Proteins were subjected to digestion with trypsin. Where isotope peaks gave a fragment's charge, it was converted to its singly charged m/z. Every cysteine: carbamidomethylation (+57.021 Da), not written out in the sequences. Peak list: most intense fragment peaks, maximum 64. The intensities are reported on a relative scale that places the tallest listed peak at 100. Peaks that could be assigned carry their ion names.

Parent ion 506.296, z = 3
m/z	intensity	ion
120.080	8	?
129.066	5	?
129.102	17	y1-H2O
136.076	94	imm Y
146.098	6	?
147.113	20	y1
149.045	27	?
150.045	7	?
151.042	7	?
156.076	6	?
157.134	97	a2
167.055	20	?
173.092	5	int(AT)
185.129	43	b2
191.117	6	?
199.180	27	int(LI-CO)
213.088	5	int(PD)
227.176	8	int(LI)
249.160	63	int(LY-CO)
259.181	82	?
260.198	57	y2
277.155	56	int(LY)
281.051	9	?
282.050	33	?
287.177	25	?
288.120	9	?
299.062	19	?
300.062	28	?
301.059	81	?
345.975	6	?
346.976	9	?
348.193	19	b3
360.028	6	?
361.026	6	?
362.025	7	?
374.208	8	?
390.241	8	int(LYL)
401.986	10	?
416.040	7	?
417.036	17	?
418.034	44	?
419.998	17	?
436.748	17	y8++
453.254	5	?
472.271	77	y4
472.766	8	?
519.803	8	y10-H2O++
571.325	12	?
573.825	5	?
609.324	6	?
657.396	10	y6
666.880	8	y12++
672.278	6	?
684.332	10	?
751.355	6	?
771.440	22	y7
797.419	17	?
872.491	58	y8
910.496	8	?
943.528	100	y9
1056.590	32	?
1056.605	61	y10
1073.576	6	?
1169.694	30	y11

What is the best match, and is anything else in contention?
ALYLIATNGKPDIK - 99%